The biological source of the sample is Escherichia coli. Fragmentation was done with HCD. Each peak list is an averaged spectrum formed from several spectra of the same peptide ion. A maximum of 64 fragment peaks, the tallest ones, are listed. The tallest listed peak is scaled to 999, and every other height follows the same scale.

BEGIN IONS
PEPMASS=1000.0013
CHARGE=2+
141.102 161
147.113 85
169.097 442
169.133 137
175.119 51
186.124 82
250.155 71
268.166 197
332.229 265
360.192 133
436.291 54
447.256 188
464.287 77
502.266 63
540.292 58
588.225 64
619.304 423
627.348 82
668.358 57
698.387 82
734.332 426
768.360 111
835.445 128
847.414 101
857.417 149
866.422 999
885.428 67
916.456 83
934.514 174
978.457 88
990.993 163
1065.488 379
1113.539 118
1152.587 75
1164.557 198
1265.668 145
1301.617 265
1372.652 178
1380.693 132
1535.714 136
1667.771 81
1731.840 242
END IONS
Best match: APVPVYAHVSMIN(deam)GDDGKK
Estimated probability: 99%
Other contenders: none found
Mods: deamidation on N13 | Theoretical neutral mass: 1997.9881 Da | Bonds covered: 14 of 18 | Protein: Glutamate--tRNA ligase (gltX, P04805)
Annotation: 141.102 a2 | 147.113 y1 | 169.097 b2 | 186.124 int(GK) | 250.155 b3-H2O | 268.166 b3 | 332.229 y3 | 360.192 int(PVY) | 436.291 a5 | 447.256 y4 | 464.287 b5 | 502.266 b10-H2O^2 | 619.304 y6 | 627.348 b6 | 698.387 b7 | 734.332 y7 | 768.360 y14^2 | 835.445 b8 | 847.414 y8 | 857.417 y16-H2O^2 | 866.422 y16^2 | 934.514 b9 | 978.457 y9 | 990.993 p-H2O^2 | 1065.488 y10 | 1152.587 b11 | 1164.557 y11 | 1265.668 b12 | 1301.617 y12 | 1372.652 y13 | 1380.693 b13 | 1535.714 y14 | 1667.771 b16 | 1731.840 y16